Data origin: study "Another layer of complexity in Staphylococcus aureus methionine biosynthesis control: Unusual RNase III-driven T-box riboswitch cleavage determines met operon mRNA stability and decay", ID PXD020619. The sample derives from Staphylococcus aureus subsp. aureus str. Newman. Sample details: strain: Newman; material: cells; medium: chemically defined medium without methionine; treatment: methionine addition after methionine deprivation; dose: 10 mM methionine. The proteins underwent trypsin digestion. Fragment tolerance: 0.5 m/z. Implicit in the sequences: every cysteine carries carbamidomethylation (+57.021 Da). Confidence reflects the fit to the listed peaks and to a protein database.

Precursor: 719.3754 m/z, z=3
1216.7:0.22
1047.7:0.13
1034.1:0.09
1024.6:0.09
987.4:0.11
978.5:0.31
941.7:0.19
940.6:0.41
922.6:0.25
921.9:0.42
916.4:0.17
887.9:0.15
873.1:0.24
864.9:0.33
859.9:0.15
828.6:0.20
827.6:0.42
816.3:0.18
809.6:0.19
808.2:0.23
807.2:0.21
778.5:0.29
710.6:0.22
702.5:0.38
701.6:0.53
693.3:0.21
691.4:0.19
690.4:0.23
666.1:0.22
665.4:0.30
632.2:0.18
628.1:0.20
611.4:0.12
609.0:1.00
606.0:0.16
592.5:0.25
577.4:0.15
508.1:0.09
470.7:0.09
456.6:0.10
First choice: TQDQAGLIIPVEISVYEDR(+10.01)
Match confidence: good
Lower-ranked matches: none found
Mods: a heavy SILAC label on R19; Calculated mass: 2155.1036 Da; Error: +0.3 ppm; Bond coverage: 5 of 18; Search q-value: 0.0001; Protein: Large ribosomal subunit protein uL11 (rplK, P0A0F1); Location: 46-64; Precursor neutral mass: 2155.104 Da
Explained peaks: 592.5 y4+, 1216.7 y10+, 609.0 y10++, 665.4 y11++, 807.2 y14++, 827.6 b8+, 940.6 b9+, 864.9 b16++, 922.6 b9-H2O+, 778.5 y6+ or y13++, 828.6 b8+ isotope, 941.7 b9+ isotope